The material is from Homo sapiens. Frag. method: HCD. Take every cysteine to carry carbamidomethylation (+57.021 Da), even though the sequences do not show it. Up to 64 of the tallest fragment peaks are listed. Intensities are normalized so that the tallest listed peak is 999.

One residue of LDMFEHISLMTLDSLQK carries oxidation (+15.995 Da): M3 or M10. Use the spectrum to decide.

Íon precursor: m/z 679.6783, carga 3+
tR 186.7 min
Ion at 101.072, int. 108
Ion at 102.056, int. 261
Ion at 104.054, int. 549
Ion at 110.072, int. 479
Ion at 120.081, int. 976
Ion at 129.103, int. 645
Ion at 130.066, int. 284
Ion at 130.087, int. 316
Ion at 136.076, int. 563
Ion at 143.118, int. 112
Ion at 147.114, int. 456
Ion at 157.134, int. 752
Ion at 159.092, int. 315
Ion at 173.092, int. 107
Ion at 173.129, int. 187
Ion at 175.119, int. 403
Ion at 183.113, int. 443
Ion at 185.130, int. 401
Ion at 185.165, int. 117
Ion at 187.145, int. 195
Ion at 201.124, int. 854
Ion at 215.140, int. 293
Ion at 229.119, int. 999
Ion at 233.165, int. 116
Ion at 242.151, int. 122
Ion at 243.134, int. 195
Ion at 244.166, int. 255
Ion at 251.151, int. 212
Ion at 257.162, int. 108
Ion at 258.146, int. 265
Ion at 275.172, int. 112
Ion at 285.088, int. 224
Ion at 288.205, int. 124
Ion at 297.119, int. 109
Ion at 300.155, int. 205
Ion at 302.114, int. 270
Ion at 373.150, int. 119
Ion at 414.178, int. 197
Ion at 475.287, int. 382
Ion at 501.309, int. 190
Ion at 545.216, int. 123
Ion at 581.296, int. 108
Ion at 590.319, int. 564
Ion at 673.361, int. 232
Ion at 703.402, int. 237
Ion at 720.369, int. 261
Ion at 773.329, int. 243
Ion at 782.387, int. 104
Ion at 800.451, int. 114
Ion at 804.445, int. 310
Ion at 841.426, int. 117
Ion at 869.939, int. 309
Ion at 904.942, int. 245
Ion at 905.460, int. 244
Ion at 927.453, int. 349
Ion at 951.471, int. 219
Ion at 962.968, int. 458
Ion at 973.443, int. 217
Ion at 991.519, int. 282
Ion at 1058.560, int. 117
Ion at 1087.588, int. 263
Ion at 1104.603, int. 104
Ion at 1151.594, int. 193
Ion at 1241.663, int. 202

Checked against b6 at 773.329, y8 at 951.471 and b8 at 973.443: M10 fits, no fit for M3. The site is M10, and the peptide is written LDMFEHISLM[Oxidation]TLDSLQK.

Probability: 99%
Ions assigned: 229.119 [b2], 120.081 [Imm-F], 201.124 [a2], 129.103 [y1-H2O], 590.319 [y5], 104.054 [Imm-M], 110.072 [Imm-H], 147.114 [y1], 475.287 [y4], 130.087 [y1-NH3], 804.445 [y7], 215.140 [int(TL)], 258.146 [y2-NH3], 102.056 [Imm-E], 904.942 [y15++], 773.329 [b6], 703.402 [y6], 951.471 [y8], 973.443 [b8], 251.151 [int(HI)], 414.178 [int(FEH)], 187.145 [int(TL-CO)], 1151.594 [y10], 545.216 [int(MFEH)], 242.151 [int(LQ)], 275.172 [y2], 101.072 [Imm-Q], 257.162 [y2-H2O]